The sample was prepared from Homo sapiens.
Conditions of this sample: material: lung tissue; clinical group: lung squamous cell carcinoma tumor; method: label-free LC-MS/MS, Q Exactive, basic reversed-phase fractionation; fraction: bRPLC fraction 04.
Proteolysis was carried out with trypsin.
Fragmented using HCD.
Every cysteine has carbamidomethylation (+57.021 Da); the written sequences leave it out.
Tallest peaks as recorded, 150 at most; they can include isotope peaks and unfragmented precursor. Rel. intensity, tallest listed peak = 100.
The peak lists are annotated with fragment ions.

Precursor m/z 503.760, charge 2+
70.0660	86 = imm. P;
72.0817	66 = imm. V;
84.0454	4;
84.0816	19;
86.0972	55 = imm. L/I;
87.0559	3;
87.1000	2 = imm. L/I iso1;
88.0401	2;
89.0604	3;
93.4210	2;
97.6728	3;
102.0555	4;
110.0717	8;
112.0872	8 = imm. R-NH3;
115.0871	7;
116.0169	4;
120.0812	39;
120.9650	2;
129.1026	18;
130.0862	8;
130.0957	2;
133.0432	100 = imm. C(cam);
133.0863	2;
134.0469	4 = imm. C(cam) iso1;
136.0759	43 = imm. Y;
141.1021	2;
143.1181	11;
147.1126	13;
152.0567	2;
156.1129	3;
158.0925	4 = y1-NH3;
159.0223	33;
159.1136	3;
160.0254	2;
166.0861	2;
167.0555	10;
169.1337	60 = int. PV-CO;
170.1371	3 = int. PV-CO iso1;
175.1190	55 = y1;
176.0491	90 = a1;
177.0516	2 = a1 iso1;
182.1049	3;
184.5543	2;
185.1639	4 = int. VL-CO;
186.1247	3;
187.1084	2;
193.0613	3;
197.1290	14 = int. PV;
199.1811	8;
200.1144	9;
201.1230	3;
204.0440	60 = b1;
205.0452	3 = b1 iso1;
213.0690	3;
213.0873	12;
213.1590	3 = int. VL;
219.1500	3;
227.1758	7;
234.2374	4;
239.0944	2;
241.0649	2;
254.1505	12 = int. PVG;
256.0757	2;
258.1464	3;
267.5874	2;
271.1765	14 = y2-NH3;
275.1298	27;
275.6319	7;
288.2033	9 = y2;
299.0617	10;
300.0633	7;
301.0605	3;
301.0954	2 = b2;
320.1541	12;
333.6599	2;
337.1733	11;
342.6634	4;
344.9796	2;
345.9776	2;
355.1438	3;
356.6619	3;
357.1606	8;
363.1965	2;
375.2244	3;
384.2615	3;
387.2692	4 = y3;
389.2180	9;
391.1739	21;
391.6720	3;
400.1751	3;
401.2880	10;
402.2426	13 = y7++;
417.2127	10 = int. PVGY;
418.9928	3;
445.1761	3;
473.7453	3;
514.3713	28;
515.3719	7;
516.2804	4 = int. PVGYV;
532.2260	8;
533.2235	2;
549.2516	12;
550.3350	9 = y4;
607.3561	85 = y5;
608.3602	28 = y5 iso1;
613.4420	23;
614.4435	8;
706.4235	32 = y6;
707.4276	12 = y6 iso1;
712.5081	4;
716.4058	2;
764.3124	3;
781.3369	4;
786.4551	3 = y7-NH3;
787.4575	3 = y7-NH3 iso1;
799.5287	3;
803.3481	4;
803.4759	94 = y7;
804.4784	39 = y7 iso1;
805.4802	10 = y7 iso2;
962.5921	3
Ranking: {"(+43.01)-CPVGYVLR": "99%"}
PTMs: carbamylation on the N-terminus
Bond coverage: 7 of 7
From protein: Fibrillin-1 (FBN1, P35555)
Residues the ladder does not order: none